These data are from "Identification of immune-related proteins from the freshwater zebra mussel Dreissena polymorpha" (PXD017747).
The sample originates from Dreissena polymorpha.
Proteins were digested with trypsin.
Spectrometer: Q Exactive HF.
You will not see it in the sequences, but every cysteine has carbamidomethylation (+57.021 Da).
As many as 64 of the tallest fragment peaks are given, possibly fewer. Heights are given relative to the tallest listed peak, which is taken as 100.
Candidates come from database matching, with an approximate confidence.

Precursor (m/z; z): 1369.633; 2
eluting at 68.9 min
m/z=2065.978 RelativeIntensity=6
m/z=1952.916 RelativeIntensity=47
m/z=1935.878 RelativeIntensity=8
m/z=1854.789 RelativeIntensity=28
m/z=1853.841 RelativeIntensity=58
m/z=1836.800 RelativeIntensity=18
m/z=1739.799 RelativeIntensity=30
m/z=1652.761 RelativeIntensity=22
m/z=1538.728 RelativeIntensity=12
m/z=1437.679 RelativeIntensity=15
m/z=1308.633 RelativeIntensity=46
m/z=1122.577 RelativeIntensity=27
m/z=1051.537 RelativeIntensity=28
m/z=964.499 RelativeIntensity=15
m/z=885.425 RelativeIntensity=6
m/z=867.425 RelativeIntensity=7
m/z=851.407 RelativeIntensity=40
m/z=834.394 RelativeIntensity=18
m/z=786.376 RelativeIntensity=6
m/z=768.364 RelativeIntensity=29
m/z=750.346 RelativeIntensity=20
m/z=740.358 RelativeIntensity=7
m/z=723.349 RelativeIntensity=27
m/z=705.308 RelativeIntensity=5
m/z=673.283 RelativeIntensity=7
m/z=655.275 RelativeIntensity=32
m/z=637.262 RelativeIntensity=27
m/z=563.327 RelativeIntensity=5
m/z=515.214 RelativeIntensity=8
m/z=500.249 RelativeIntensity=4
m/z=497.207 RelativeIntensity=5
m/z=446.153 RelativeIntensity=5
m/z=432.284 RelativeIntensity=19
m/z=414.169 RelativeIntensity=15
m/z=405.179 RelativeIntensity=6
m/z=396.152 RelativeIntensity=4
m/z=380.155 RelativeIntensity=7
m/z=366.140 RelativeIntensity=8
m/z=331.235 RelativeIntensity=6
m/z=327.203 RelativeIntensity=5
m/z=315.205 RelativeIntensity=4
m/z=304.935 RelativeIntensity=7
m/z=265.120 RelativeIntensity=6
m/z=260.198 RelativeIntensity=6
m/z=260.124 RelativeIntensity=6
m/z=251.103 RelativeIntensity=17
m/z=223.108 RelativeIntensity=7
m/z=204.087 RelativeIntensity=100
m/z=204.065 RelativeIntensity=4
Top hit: SYYTGTIVNSNTEGEASIQCMTAIK (prob. 99%)
Molecular formula: C115H184N30O43S2 | Calculated monoisotopic mass: 2737.2575 Da | Explained intensity: 73% | Cleavages seen: 20 of 24 | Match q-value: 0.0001 | Protein match: Uncharacterized protein (DPMN_145644, A0A9D4J1D9) | Residues: 304-328 | Protein's organism: Dreissena polymorpha | Order not shown by the fragments: S1-Y2, G5-T6, G14-E15, I24-K25
Ions assigned: {"a2": 223.108, "b2": 251.103, "TGT internal": 260.124, "y2": 260.198, "YT internal": 265.120, "IVN internal": 327.203, "y3": 331.235, "b3-18": 396.152, "b3": 414.169, "y4": 432.284, "b4-18": 497.207, "b4": 515.214, "y5": 563.327, "b6-18": 655.275, "b6": 673.283, "y6": 723.349, "b7-18": 768.364, "b7": 786.376, "y7-17": 834.394, "y7": 851.407, "b8-18": 867.425, "b8": 885.425, "y8": 964.499, "y9": 1051.537, "y10": 1122.577, "y12": 1308.633, "y13": 1437.679, "y14": 1538.728, "y15": 1652.761, "y16": 1739.799, "y17-17": 1836.800, "y17": 1853.841, "y18-17": 1935.878, "y18": 1952.916, "y19": 2065.978}